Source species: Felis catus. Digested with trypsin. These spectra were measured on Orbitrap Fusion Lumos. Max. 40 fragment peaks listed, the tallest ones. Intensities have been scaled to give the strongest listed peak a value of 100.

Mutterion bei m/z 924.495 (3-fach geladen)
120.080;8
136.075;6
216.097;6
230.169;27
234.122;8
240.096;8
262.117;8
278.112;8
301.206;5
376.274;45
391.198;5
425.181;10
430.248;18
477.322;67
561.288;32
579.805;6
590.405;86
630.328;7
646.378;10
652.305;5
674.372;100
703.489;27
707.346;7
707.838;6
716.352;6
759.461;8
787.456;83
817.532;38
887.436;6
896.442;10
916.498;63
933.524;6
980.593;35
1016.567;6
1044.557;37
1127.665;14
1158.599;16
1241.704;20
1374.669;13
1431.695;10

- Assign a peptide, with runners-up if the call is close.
  (+229.16)-AEMLIEQNTDGVNFYNILTK(+229.16)
Assignment confidence: confident, 99%
Alternative assignments: none in contention

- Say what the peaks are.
  imm F (120.080), imm Y (136.075), internal-NT (216.097), tag ion (230.169), internal-NF-CO (234.122), internal-NF (262.117), internal-YN (278.112), b1 (301.206), y1 (376.274), internal-YNI (391.198), internal-NFY (425.181), b2 (430.248), y2 (477.322), b3 (561.288), y3 (590.405), a4 (646.378), b4 (674.372), y4 (703.489), a5 (759.461), b5 (787.456), y5 (817.532), b6 (916.498), y6 (980.593), a7 (1016.567), b7 (1044.557), y7 (1127.665), b8 (1158.599), y8 (1241.704), b10 (1374.669), b11 (1431.695)

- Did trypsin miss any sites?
  None.